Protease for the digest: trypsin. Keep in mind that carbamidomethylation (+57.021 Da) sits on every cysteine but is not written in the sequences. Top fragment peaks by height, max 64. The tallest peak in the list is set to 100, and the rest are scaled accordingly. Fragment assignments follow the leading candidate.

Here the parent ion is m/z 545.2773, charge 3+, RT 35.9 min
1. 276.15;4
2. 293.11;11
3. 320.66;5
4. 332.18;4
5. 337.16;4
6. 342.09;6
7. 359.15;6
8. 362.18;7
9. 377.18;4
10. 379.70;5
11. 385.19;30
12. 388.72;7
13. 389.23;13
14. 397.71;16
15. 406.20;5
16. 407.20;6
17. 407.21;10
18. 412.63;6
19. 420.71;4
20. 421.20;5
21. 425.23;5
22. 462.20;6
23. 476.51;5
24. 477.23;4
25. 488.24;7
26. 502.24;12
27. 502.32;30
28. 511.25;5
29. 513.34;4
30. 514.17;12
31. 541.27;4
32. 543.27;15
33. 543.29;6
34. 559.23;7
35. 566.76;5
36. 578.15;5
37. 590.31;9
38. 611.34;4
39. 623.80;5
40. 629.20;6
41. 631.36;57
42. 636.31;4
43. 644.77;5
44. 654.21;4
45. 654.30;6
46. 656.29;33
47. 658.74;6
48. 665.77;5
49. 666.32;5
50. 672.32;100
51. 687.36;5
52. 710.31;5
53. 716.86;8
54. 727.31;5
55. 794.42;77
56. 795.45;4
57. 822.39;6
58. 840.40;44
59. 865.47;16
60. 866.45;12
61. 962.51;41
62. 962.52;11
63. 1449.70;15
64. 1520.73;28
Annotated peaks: 276.15 is y2 | 293.11 is int(YE) | 385.19 is b7 2+ | 388.72 is y6-H2O 2+ | 389.23 is y3 | 397.71 is y6 2+ | 420.71 is b8 2+ | 477.23 is int(AYEI) | 502.24 is b9 2+ | 502.32 is y4 | 543.27 is b5 | 566.76 is b10 2+ | 631.36 is y5 | 654.30 is b6-H2O | 672.32 is b6 | 687.36 is int(PAYEIL) | 716.86 is y12-NH3 2+ | 794.42 is y6 | 822.39 is b8-H2O | 840.40 is b8 | 865.47 is y7 | 962.52 is y8 | 1449.70 is y12 | 1520.73 is y13
Top candidate: LAKDDEPAYEILEK
Match probability: 99%
Calculated monoisotopic mass: 1632.8247 Da | Error: -8.9 ppm | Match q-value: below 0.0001 | Precursor neutral mass: 1632.810 Da | Residues the ladder does not order: K3-D5, E13-K14